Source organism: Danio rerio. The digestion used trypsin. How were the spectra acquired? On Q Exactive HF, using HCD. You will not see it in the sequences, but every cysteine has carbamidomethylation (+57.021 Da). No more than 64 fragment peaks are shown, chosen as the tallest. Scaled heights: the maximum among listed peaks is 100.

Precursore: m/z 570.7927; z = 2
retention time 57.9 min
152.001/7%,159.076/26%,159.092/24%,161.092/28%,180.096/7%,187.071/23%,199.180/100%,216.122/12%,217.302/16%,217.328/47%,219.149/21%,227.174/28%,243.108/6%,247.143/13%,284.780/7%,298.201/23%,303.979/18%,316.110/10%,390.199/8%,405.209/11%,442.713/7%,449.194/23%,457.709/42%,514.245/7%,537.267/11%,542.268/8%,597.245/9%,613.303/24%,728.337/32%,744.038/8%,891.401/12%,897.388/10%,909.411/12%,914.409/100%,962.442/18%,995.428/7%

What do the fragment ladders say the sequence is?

The precursor is at m/z 570.7927, its charge is 2+, and its neutral mass is 1139.571 Da.

Start at 19.018 (water plus a proton) and follow the y series from the C-terminus:
y ion 405.209: +386.191 = residues not identified by this step
y ion 542.268: +137.059 = H
y ion 613.303: +71.035 = A
y ion 728.337: +115.034 = D
y ion 914.409: +186.072 = W
Subtracting the last y ion from MH+: 226.17 = maybe L/I + L/I

Together the steps give <gap 226.17>WDAH<gap 386.191>, with each open stretch written as its mass.

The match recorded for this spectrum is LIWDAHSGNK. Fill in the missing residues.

LI weighs 226.168, for the gap of 226.17.
SGNK weighs 386.191, for the gap of 386.191.
Total: 1139.572 Da calculated, 1139.571 Da from the precursor.

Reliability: firm, 99%
Annotated peaks: 159.076 int. DA-CO, 159.092 immonium W, 187.071 int. DA, 199.180 a(2), 227.174 b(2), 405.209 y(4), 449.194 y(8)-NH3^2, 457.709 y(8)^2, 514.245 y(9)^2, 542.268 y(5), 613.303 y(6), 728.337 y(7), 897.388 y(8)-NH3, 914.409 y(8)